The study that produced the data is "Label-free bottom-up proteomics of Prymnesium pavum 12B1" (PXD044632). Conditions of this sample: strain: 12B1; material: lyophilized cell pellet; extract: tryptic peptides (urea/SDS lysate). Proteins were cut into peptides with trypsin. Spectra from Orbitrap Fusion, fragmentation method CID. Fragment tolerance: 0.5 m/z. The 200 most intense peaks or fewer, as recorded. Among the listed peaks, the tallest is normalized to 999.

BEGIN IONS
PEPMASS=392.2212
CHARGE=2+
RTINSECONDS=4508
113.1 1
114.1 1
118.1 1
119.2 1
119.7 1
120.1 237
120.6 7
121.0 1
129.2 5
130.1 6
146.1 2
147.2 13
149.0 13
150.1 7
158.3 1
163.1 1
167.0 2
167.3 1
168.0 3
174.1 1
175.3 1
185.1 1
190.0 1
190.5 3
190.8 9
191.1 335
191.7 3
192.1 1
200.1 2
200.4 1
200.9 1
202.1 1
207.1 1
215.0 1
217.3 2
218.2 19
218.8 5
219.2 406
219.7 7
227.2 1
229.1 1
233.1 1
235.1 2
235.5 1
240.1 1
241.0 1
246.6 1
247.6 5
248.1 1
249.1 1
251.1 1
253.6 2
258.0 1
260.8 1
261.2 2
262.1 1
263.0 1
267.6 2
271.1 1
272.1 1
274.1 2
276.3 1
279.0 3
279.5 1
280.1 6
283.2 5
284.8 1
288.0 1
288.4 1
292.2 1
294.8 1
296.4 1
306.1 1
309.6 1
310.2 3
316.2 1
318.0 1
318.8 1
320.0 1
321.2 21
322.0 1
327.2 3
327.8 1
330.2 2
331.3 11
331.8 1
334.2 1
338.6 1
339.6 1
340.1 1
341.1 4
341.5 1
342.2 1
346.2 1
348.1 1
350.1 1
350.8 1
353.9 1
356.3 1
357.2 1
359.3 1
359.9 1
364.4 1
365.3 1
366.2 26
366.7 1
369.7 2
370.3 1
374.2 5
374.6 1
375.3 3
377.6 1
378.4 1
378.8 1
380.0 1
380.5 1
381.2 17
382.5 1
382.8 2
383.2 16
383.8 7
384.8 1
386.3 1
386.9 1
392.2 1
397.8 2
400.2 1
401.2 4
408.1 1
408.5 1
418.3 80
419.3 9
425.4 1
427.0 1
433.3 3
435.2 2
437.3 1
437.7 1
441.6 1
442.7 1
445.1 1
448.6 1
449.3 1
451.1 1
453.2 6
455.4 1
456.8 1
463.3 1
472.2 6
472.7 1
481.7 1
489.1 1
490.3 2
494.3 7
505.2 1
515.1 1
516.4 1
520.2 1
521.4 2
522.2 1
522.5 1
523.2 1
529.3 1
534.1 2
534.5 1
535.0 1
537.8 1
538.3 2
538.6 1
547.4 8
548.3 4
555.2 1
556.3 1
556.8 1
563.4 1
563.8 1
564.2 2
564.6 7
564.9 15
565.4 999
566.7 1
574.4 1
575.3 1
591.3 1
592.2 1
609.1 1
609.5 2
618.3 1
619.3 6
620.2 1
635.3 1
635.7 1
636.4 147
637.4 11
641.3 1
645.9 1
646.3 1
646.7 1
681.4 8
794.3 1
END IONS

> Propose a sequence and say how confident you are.
1) FAFSLAK	0.99

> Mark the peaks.
191.1 a2, 219.2 b2, 366.2 b3, 418.3 y4, 419.3 y4 13C, 565.4 y5, 636.4 y6

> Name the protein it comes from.
Peptidase A1 domain-containing protein (AB1Y20_018108, A0AB34JQ00), residues 509 to 515.

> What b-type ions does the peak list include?
b2 and b3.

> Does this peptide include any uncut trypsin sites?
The peptide contains none.